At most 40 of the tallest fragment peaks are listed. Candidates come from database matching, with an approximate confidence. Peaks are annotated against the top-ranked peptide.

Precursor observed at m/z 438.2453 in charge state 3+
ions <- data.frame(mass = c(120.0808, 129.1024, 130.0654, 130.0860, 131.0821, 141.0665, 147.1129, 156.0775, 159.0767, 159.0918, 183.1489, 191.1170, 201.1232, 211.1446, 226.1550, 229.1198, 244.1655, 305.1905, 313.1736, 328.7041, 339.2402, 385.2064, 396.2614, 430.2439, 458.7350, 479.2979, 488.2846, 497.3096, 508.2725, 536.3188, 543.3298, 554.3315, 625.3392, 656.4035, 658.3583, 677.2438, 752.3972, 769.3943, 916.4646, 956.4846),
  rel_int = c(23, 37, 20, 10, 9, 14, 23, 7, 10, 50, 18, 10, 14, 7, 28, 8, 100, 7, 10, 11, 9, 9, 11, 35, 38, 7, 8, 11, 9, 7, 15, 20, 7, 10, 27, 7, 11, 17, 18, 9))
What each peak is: y1 +K = 147.1129; y2 +P = 244.1655; y3 +W = 430.2439; y4 +L = 543.3298; y5 +D = 658.3583; b2 +KP = 226.1550; b3 +L = 339.2402; b4 +G = 396.2614; b5 +T = 497.3096; b6 +G = 554.3315; y1-H2O = 129.1024; y1-NH3 = 130.0860; y9-H2O = 956.4846; b5-H2O = 479.2979; b6-H2O = 536.3188; b8-H2O = 752.3972; internal GT-CO = 131.0821; internal GT-H2O = 141.0665; internal GT = 159.0767; internal PL-CO = 183.1489; internal DL-CO = 201.1232; internal PL = 211.1446; internal DL = 229.1198; imm. W = 159.0918
Peptide matches:
  KPLGTGTDLWPK (99%)
Elemental formula: C61H97N15O17
Theoretical neutral mass: 1311.7187 Da
Precursor error: -3.5 ppm
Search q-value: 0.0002
Protein's organism: Aspergillus oryzae
Measured neutral mass: 1311.714 Da
Probably mixed in: ADLVFGSHAELR, 3+, precursor 438.90. Ions: y4 = 488.2846; y5 = 625.3392; y7 = 769.3943; y8 = 916.4646

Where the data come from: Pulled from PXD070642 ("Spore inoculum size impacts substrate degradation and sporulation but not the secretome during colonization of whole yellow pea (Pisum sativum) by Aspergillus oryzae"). Species in the dataset: Lathyrus oleraceus and Aspergillus oryzae RIB40. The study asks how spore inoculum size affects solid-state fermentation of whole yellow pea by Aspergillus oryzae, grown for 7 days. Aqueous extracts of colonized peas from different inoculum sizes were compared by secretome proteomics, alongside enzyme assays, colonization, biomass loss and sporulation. Conditions of this sample: material: aqueous extract of colonized pea; time: 7 days; medium: whole yellow pea (solid-state fermentation). The peptides result from digestion with trypsin. Acquisition was done on Orbitrap Exploris 480.